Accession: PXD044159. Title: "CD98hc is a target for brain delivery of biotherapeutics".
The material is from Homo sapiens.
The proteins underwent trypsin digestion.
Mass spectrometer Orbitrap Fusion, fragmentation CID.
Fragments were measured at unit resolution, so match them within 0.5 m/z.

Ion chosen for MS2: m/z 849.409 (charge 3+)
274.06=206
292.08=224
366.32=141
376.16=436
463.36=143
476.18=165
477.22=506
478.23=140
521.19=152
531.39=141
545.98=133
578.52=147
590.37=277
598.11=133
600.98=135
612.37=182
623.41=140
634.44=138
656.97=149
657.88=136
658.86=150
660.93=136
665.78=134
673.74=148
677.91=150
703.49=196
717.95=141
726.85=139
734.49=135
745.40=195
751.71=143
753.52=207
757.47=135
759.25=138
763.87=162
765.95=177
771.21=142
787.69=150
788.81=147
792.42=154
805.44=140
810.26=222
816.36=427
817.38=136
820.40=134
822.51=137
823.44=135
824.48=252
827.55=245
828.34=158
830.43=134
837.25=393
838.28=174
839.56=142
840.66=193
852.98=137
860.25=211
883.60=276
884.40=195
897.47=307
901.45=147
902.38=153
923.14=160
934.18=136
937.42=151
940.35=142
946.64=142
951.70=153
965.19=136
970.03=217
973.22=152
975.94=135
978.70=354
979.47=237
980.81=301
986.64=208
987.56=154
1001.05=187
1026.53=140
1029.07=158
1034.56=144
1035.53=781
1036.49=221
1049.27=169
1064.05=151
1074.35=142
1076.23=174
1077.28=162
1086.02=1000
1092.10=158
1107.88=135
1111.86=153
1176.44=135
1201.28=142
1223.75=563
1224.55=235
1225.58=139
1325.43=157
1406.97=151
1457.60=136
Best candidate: NISC[Carbamidomethyl]AAQDPEDLC[Carbamidomethyl]TFAYITK[TMT6plex] (confident, 99%)
Intensity explained: 24%; Bonds covered: 8 of 19; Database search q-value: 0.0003; Neutral mass: 2545.205 Da; Stretches of unproven order: N1-A5, A6-Q7, P9-F15
Matched peaks: 376.16 y1; 477.22 y2; 478.23 y2 13C; 590.37 y3; 753.52 y4; 824.48 y5; 860.25 b8; 897.47 b16(2+); 901.45 y13(2+); 978.70 b17(2+); 1001.05 y15(2+); 1035.53 b18(2+); 1086.02 b19(2+)